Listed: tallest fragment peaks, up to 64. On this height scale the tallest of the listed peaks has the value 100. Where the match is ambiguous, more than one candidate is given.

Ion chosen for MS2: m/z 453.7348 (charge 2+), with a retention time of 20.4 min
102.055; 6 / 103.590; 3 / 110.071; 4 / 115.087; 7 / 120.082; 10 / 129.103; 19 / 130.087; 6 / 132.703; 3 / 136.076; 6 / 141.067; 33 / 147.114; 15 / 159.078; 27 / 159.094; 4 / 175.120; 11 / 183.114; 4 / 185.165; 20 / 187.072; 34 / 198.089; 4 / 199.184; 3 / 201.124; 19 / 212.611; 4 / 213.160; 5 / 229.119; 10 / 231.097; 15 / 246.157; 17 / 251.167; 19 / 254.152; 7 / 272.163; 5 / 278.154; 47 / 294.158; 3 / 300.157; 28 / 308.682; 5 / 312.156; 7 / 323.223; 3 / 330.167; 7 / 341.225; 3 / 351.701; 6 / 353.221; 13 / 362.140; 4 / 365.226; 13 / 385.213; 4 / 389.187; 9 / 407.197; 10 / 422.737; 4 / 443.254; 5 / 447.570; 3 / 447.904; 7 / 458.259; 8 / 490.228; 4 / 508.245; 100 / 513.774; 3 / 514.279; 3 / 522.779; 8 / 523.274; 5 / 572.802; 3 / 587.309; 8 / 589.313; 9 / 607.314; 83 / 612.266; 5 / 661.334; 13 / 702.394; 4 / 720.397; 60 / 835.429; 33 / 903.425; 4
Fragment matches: y(1) (147.114), y(2) (278.154), y(3) (407.197), y(4) (508.245), y(5) (607.314), y(6) (720.397), y(7) (835.429), b(2) (187.072), b(3) (300.157), y(1)-H2O (129.103), y(1)-NH3 (130.087), y(3)-H2O (389.187), y(6)-H2O (702.394), y(6)-H2O(2+) (351.701), a(2) (159.078), a(3) (272.163), int(VT-H2O) (183.114), int(LV-CO) (185.165), int(VT) (201.124), int(LV) (213.160), int(DL) (229.119), int(TE) (231.097), int(VTE-H2O) (312.156), int(VTE) (330.167), int(TEM) (362.140), int(LVTE) (443.254), Imm-E (102.055)
Possible identities:
1. ADLVTEMK - 0.99
Calculated mass: 905.4528 Da; Cleavages seen: 7 of 7; Residues the ladder does not order: none

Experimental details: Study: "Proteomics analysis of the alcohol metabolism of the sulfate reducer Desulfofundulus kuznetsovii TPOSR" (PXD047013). Organism(s): Desulfofundulus sp. TPOSR. The sample: strain: TPOSR (DSM 110707); genome: GCF_011393055.1; material: cells; treatment: lactate (20 mM) as electron donor; time: mid-exponential phase. Enzymatic digestion was performed using trypsin. Precursors were fragmented using HCD; instrument: Orbitrap Exploris 480.